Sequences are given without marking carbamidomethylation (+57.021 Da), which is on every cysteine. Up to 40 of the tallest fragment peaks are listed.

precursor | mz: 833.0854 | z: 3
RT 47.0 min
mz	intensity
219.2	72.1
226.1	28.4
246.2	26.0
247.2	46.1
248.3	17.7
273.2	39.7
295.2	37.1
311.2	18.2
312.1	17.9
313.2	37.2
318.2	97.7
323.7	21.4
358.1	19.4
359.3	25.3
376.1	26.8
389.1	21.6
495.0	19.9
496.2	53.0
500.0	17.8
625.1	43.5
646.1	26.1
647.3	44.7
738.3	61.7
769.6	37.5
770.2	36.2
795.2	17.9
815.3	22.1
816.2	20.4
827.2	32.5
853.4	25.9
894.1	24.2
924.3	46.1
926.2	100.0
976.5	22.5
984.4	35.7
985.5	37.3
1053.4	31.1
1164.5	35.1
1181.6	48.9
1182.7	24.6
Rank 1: AVFVETPTNPLM[Oxidation]QEADIEHIAR 0.99
Mods: oxidation on M12
Elemental formula: C109H173N29O36S
Precursor error: +1.0 ppm
Matched intensity: 55%
Bonds covered: 13 of 21
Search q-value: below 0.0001
Protein: Cystathionine gamma-synthase/O-acetylhomoserine (thiol)-lyase (metI, O31631)
Protein positions: 139-160
Residues the ladder does not order: A1-F3, V4-E5, P7-N9, P10-M12, A21-R22
Ions assigned: 246.2 y2 +AR | 359.3 y3 +I | 496.2 y4 +H | 625.1 y5 +E | 313.2 y5++ | 738.3 y6 +I | 853.4 y7 +D | 924.3 y8 +A | 1053.4 y9 +E | 1181.6 y10 +Q | 769.6 y13++ +PLM[Oxidation] | 926.2 y16++ +PTN | 976.5 y17++ +T | 318.2 b3 +AVF | 647.3 b6 +VET | 389.1 a4 | 1164.5 y20++ or y10-NH3 | 1182.7 y10 iso1

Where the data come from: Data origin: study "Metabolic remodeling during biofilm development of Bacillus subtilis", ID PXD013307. Material from Bacillus subtilis subsp. subtilis NCIB 3610 = ATCC 6051 = DSM 10 was analysed. The proteins were cleaved with trypsin. Peptide fragmentation: HCD. The fragment scans are low resolution (about ±0.5 m/z).